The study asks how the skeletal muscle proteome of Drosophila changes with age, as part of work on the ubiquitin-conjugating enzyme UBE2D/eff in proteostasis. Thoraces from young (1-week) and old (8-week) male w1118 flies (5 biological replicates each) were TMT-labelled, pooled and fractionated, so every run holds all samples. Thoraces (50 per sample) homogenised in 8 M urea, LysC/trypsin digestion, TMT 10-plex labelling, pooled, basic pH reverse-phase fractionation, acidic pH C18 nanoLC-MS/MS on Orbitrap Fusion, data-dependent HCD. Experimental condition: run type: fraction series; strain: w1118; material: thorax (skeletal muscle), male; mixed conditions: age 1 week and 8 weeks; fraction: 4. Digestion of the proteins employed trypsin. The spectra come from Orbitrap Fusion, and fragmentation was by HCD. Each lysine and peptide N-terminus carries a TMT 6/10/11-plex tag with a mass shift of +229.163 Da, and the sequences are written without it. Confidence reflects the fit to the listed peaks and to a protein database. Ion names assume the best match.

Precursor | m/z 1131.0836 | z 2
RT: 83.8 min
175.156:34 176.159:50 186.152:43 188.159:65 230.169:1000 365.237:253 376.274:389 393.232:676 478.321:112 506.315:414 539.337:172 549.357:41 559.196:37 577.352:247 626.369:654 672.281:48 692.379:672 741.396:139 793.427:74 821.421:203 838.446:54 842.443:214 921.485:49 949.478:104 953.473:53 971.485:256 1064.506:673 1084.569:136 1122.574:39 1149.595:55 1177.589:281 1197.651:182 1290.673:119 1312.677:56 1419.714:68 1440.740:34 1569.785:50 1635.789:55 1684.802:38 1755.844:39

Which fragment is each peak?
- 230.169: intact tag
- 365.237: a1
- 376.274: y1
- 393.232: b1
- 478.321: a2
- 506.315: b2
- 539.337: y2
- 549.357: a3
- 577.352: b3
- 626.369: y3
- 692.379: b4
- 741.396: y4
- 793.427: a5
- 821.421: b5
- 842.443: y5
- 921.485: a6
- 949.478: b6
- 953.473: y6-H2O
- 971.485: y6
- 1064.506: b7
- 1084.569: y7
- 1122.574: precursor-NH3^2
- 1149.595: a8
- 1177.589: b8
- 1197.651: y8
- 1290.673: b9
- 1312.677: y9
- 1419.714: b10
- 1440.740: y10
- 1569.785: y11
- 1635.789: b12
- 1684.802: y12
- 1755.844: y13

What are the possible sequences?
YLADEQDLIETDSYK
Match probability: 99%

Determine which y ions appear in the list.
y1, y2, y3, y4, y5, y6, y7, y8, y9, y10, y11, y12 and y13.